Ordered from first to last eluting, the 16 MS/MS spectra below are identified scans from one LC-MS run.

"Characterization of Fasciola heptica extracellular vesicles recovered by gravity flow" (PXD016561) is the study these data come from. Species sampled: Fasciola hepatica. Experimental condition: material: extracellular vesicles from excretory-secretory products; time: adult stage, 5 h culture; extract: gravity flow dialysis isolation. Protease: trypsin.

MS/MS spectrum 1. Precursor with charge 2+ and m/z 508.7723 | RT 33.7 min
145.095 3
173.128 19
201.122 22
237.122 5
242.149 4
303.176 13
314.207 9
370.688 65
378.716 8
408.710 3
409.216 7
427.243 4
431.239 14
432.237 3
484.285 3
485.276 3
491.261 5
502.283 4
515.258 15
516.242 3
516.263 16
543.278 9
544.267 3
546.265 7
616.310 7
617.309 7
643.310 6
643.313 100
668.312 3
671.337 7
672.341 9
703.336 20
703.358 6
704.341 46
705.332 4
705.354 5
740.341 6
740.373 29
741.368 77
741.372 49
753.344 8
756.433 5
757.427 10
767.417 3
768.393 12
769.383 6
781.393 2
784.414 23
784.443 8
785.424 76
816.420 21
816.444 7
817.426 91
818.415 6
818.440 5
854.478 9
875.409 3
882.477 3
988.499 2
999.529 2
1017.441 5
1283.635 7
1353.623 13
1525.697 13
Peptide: TVISTPDQR [90%]
Bonds covered: 5 of 8
Protein's organism: Fasciola hepatica
Assignments: a(2) 173.13, b(2) 201.12, y(2) 303.18, b(3) 314.21, y(7) 2+ 408.71, b(5)-H2O 484.29, b(5) 502.28, y(4) 515.26, y(5) 616.31, y(6) 703.34, y(7) 816.42

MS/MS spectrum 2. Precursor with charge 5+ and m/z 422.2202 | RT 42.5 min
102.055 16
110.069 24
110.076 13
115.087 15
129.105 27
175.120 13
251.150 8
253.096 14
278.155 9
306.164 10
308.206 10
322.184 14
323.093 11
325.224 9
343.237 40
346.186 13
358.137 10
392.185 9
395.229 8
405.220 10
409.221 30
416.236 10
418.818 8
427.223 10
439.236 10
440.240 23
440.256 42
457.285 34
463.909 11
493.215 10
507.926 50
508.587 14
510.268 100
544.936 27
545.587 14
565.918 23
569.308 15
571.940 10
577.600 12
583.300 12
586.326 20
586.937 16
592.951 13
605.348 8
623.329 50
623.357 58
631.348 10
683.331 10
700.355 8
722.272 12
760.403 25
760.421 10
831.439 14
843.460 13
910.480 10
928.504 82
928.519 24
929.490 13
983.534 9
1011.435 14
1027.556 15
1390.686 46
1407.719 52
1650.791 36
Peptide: KTLNENQDHVPAHLTSFR [99%]
Bonds covered: 14 of 17
Protein's organism: Fasciola hepatica
Assignments: Imm-E 102.06, Imm-H 110.07, y(1) 175.12, int. HL 251.15, int. DH 253.10, y(2) 322.18, b(3)-H2O 325.22, b(3) 343.24, int. NEN 358.14, y(3)-NH3 392.19, y(3) 409.22, y(7) 2+ 416.24, p-NH3 5+ 418.82, y(11) 3+ 427.22, b(4)-NH3 440.26, b(4) 457.29, y(13) 3+ 507.93, y(4) 510.27, b(5) 586.33, y(5)-H2O 605.35, y(5) 623.36, b(6)-NH3 683.33, b(6) 700.36, y(6) 760.40, y(7) 831.44, y(8)-H2O 910.48, y(8) 928.50, y(9) 1027.56, y(12)-NH3 1390.69, y(12) 1407.72, y(14) 1650.79

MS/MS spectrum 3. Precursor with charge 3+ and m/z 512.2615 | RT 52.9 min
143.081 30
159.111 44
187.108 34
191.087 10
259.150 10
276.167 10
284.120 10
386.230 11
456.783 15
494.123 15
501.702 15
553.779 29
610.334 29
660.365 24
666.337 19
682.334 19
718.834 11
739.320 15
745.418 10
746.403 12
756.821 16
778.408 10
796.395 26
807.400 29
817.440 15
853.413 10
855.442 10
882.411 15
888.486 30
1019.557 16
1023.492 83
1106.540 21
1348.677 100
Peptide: SVELSMAADEKLNK [90%]
Bonds covered: 5 of 13
Protein's organism: Fasciola hepatica
Assignments: int. AA 143.08, a(2) 159.11, b(2) 187.11, y(10) 2+ 553.78, y(6) 746.40, y(7) 817.44, y(8) 888.49, y(12) 1348.68

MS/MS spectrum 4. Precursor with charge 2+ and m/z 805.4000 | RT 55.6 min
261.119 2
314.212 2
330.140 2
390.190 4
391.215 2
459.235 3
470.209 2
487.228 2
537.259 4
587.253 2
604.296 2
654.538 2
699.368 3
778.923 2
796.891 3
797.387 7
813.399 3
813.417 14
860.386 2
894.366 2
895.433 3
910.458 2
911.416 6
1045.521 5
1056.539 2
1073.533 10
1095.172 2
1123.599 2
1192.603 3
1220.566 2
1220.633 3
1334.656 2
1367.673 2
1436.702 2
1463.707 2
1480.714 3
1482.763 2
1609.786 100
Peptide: SRNEIVNPYFNEK [99%]
Bonds covered: 7 of 12
Protein's organism: Fasciola hepatica
Assignments: y(6)-H2O 2+ 390.19, b(4) 487.23, y(4) 537.26, b(6) 699.37, p-NH3 2+ 796.89, y(6) 797.39, b(7) 813.42, b(8) 910.46, y(7) 911.42, b(9) 1073.53, y(9) 1123.60, b(11) 1334.66, b(12) 1463.71, p 1609.79

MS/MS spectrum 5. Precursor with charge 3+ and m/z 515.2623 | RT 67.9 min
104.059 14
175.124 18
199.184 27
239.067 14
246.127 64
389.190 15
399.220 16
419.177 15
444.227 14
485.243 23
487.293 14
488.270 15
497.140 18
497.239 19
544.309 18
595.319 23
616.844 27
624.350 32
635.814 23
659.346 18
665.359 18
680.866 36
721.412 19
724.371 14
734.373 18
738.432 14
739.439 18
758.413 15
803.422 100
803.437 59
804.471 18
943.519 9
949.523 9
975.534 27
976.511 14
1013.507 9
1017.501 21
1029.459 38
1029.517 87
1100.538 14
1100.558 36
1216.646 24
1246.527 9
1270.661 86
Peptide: C[Carbamidomethyl]LGISM[Oxidation]ELHVVNR [90%]
Bonds covered: 5 of 12
Protein's organism: Fasciola hepatica
Assignments: a(2) 246.13, b(4) 444.23, y(4) 487.29, y(5) 624.35, y(8) 1013.51, y(9) 1100.56, y(11) 1270.66

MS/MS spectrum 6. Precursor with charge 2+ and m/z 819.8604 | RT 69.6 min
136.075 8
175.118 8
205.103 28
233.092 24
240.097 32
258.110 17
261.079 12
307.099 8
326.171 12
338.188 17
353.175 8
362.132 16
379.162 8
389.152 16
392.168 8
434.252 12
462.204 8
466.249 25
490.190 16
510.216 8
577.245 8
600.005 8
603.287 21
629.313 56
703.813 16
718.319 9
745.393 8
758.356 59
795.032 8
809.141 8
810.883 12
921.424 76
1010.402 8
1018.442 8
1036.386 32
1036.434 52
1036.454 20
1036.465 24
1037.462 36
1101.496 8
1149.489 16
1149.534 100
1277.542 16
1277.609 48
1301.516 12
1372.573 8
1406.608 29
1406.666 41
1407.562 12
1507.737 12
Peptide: TMEQLDYEYQYR [99%]
Bonds covered: 10 of 11
Protein's organism: Fasciola hepatica
Assignments: Imm-Y 136.08, y(1) 175.12, a(2) 205.10, b(2) 233.09, int. EQ-H2O 240.10, int. EQ 258.11, y(2) 338.19, b(3) 362.13, a(4) 462.20, y(3) 466.25, b(4) 490.19, y(7)-NH3 2+ 510.22, b(5) 603.29, y(4) 629.31, y(10) 2+ 703.81, b(6) 718.32, y(5) 758.36, y(6) 921.42, b(8) 1010.40, y(7)-H2O 1018.44, y(7) 1036.43, y(8) 1149.53, b(10) 1301.52, y(10) 1406.61

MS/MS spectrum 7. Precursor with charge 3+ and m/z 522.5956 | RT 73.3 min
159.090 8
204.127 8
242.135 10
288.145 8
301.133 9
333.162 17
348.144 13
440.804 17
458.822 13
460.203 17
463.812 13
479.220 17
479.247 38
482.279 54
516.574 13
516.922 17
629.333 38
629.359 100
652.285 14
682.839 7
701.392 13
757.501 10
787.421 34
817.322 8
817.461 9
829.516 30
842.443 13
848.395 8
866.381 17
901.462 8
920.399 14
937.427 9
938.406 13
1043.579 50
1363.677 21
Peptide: HNNLWNSAFGLHR [90%]
Bonds covered: 5 of 12
Protein's organism: Fasciola hepatica
Assignments: Imm-W 159.09, b(5) 2+ 333.16, b(3)-H2O 348.14, y(4) 482.28, p-NH3 3+ 516.92, y(5) 629.36, y(7) 787.42, b(7)-H2O 848.40, b(7) 866.38, y(8) 901.46, b(8)-NH3 920.40, b(8) 937.43

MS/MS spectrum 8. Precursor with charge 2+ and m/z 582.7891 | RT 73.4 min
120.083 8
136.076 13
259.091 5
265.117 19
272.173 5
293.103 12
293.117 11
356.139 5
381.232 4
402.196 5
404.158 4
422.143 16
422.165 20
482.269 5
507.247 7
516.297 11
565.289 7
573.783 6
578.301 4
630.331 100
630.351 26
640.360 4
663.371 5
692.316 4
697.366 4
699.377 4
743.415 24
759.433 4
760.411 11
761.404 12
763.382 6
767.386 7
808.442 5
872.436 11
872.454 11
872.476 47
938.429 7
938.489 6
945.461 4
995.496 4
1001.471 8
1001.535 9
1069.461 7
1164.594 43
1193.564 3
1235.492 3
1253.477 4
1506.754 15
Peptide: YEEIPNFPR [98%]
Bonds covered: 4 of 8
Protein's organism: Fasciola hepatica
Assignments: Imm-F 120.08, Imm-Y 136.08, a(2) 265.12, y(2) 272.17, b(2) 293.12, p-H2O 2+ 573.78, y(5) 630.33, y(6) 743.42, y(7) 872.45

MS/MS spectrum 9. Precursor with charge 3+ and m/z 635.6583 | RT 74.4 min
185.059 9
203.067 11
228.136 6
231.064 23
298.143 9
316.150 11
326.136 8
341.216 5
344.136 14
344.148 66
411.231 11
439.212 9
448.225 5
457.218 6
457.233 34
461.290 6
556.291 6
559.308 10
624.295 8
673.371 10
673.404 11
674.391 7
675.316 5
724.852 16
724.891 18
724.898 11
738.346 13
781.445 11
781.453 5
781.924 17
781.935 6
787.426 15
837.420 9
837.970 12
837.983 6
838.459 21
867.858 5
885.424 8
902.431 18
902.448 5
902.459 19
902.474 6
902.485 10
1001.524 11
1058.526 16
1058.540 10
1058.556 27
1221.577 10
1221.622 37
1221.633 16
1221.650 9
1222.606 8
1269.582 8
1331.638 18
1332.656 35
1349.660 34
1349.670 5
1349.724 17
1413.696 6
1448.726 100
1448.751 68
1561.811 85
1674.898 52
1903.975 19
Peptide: DDLLVQYGVDNPDSVKK [99%]
Bonds covered: 9 of 16
Protein's organism: Fasciola hepatica
Assignments: a(2) 203.07, int. VQ 228.14, b(2) 231.06, a(3) 316.15, b(3)-H2O 326.14, int. LVQ 341.22, b(3) 344.15, b(4)-H2O 439.21, b(4) 457.23, b(5) 556.29, y(5)-NH3 559.31, y(7) 787.43, y(15) 2+ 837.97, y(8)-NH3 885.42, y(8) 902.46, y(9) 1001.52, y(10) 1058.54, y(11) 1221.62, y(12)-H2O 1331.64, y(12)-NH3 1332.66, y(12) 1349.67, y(13) 1448.73, y(14) 1561.81, y(15) 1674.90

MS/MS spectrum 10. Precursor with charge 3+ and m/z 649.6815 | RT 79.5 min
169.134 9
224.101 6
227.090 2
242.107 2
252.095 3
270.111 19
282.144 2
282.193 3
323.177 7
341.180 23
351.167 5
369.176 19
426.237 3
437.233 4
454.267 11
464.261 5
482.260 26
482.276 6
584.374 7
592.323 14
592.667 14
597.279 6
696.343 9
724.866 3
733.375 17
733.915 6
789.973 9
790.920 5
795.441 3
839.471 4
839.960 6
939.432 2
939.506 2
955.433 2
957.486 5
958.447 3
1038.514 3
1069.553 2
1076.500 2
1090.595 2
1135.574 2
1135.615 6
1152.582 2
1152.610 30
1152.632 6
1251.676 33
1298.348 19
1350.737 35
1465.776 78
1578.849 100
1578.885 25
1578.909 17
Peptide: DGPVLDVVPVNEEPGRVR [90%]
Bonds covered: 7 of 17
Assignments: b(3)-H2O 252.10, b(3) 270.11, a(4) 341.18, b(4)-H2O 351.17, b(4) 369.18, a(5) 454.27, b(5) 482.26, y(5) 584.37, b(6) 597.28, b(7) 696.34, y(13)-NH3 2+ 724.87, y(15) 2+ 839.47, y(9)-NH3 1038.51, y(10)-NH3 1135.57, y(10) 1152.61, y(11) 1251.68, y(12) 1350.74, y(13) 1465.78, y(14) 1578.85

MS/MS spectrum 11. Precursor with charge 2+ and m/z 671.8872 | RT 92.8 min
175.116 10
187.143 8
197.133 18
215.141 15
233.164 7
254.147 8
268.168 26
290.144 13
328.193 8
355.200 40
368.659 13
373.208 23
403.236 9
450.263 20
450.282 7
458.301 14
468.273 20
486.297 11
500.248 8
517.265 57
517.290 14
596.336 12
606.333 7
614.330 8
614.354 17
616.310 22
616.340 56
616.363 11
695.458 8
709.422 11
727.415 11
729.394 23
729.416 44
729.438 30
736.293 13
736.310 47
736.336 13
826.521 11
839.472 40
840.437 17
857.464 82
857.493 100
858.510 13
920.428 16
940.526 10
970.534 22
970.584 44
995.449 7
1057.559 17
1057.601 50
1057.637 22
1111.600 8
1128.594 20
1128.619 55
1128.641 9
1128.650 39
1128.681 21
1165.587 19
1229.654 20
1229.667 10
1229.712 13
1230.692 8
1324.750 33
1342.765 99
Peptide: ITASIQLVNLDR [99%]
Bonds covered: 11 of 11
Protein's organism: Fasciola hepatica
Assignments: y(1) 175.12, a(2) 187.14, b(2) 215.14, b(3)-H2O 268.17, y(2) 290.14, b(4)-H2O 355.20, b(4) 373.21, y(3) 403.24, a(5) 458.30, b(5)-H2O 468.27, b(5) 486.30, y(4)-NH3 500.25, y(4) 517.27, b(6)-H2O 596.34, y(11)-H2O 2+ 606.33, b(6) 614.35, y(5) 616.34, b(7)-H2O 709.42, y(6) 729.42, y(7)-H2O 839.47, y(7) 857.49, y(8) 970.58, y(9) 1057.60, y(10)-NH3 1111.60, y(10) 1128.64, y(11) 1229.67, p 1342.77

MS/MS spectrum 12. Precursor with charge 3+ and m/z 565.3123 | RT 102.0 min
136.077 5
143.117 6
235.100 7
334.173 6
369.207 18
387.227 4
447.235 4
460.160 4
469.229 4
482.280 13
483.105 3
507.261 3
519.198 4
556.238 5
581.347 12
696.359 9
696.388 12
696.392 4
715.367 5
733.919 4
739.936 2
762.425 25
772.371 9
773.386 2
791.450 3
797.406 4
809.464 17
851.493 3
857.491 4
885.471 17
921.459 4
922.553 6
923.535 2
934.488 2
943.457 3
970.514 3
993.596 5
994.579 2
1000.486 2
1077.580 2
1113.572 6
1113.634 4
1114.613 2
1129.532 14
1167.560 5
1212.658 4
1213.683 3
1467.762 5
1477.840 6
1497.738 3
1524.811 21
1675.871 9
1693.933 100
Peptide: GLGTDEKAIIDVLGHR [90%]
Bonds covered: 7 of 15
Protein's organism: Fasciola hepatica
Assignments: a(2) 143.12, y(4) 482.28, y(5) 581.35, y(6) 696.39, y(14) 2+ 762.43, b(8) 772.37, y(7)-H2O 791.45, y(7) 809.46, b(9) 885.47, y(8) 922.55, y(9) 993.60, b(11) 1113.57, b(12) 1212.66, p 1693.93

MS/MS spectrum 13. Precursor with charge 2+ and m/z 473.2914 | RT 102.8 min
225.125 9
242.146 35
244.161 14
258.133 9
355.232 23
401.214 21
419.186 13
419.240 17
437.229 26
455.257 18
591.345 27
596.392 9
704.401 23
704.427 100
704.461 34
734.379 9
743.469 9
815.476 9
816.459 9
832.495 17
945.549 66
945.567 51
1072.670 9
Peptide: LQLLSFPK [99%]
Bonds covered: 4 of 7
Protein's organism: Fasciola hepatica
Assignments: b(2)-NH3 225.13, b(2) 242.15, y(2) 244.16, b(3) 355.23, y(5) 591.35, y(6) 704.43, y(7)-NH3 815.48, y(7) 832.50, p 945.57

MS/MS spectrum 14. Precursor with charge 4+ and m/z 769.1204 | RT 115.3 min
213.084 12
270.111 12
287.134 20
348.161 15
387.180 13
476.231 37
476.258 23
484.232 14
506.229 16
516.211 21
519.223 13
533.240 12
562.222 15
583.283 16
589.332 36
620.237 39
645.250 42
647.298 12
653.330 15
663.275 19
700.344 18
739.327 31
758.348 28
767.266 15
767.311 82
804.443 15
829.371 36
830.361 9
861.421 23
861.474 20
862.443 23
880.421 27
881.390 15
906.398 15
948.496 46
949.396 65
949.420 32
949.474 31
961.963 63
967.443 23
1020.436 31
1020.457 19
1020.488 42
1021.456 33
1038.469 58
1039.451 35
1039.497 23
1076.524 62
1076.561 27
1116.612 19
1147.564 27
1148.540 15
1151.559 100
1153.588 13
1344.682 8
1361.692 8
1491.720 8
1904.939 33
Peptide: [Gln->pyro-Glu]-QANAHDFISALPDGYETLAGASGSQLSGGQK [90%]
Bonds covered: 9 of 30
Protein's organism: Fasciola hepatica
Assignments: int. PDG 270.11, int. AGAS 287.13, y(6) 589.33, b(6) 620.24, b(7) 767.31, b(9)-H2O 949.42, y(20) 2+ 961.96, b(9) 967.44, b(10)-H2O 1020.46, b(10)-NH3 1021.46, b(10) 1038.47, y(12) 1076.52, y(13) 1147.56, b(11) 1151.56, y(15)-NH3 1344.68, y(15) 1361.69

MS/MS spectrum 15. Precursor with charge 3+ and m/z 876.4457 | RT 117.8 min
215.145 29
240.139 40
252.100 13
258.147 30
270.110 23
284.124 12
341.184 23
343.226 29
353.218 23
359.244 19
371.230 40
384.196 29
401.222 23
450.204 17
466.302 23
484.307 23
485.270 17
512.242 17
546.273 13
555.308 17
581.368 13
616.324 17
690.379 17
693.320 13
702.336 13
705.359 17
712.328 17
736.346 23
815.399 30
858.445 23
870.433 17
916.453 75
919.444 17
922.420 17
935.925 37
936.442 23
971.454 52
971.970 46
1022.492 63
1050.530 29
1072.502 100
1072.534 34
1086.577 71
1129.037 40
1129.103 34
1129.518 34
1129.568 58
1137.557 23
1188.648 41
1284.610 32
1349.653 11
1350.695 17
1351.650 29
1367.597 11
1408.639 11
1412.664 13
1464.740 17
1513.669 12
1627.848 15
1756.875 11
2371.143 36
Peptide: GTVLLTTADELTQFSKGEESLMEK [90%]
Bonds covered: 11 of 23
Protein's organism: Fasciola hepatica
Assignments: b(3)-H2O 240.14, b(3) 258.15, b(4)-H2O 353.22, b(4) 371.23, b(5)-H2O 466.30, b(5) 484.31, y(6) 736.35, p-H2O 3+ 870.43, y(8) 922.42, y(16) 2+ 935.93, y(17) 2+ 971.45, y(9) 1050.53, y(19) 2+ 1072.50, y(20) 2+ 1129.04, y(10) 1137.56, y(11) 1284.61, y(12) 1412.66

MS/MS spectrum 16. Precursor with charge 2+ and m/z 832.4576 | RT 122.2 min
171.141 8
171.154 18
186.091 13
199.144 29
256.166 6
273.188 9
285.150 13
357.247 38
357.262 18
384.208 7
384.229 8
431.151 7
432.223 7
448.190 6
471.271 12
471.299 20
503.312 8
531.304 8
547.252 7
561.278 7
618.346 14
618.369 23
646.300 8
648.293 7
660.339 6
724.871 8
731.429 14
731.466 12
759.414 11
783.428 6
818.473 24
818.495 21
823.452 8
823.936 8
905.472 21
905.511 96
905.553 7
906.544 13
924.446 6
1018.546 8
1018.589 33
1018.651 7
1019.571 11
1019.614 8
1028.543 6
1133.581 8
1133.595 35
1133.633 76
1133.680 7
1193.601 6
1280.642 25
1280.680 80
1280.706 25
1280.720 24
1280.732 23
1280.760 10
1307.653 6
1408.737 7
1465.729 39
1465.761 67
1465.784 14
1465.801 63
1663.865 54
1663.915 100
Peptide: VVGQFDLSSLFNPLK [99%]
Bonds covered: 10 of 14
Protein's organism: Fasciola hepatica
Assignments: b(2) 199.14, b(3) 256.17, y(3) 357.25, b(4) 384.23, int. VGQF 432.22, y(4) 471.30, y(5) 618.37, y(13)-NH3 2+ 724.87, b(7) 759.41, y(7) 818.47, p-H2O 2+ 823.45, p-NH3 2+ 823.94, y(8) 905.51, y(9) 1018.59, b(10)-H2O 1028.54, y(10) 1133.63, b(11) 1193.60, y(11) 1280.68, b(12) 1307.65, y(12) 1408.74, y(13) 1465.76